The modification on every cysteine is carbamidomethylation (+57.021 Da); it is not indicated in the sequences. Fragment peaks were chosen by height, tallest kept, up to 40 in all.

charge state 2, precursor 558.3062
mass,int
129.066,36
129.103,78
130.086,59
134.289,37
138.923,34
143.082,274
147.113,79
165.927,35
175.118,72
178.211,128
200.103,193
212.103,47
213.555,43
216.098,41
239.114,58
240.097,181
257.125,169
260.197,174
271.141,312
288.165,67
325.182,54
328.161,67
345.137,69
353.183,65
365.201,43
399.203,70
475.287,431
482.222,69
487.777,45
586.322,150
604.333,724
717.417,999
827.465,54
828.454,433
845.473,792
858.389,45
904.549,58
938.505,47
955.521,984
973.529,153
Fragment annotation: y1 147.113, y2 260.197, y4 475.287, y5 604.333, y6 717.417, y7 845.473, y8 973.529, b2 143.082, b3 271.141, b4 399.203, y1-18 129.103, y1-17 130.086, y5-18 586.322, y7-18 827.465, y7-17 828.454, y8-18 955.521, int. AQ 200.103, int. SQ 216.098, int. QQ 257.125, int. AQQ 328.161
Best candidate: AAQQLESQLK (secure, 99%)
Chemical formula: C47H82N14O17 | Monoisotopic mass: 1114.5982 Da | Precursor error: -0.3 ppm

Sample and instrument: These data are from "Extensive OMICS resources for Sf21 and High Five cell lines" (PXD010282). Organisms in this study: Spodoptera frugiperda and Trichoplusia ni. Experimental condition: strain: High Five; material: cells; extract: tryptic peptides, high pH reversed-phase prefractionated; method: MaxQuant Andromeda peak list, HCD FTMS. Protease: trypsin. The software merged each recognised isotope cluster into one peak at charge 1.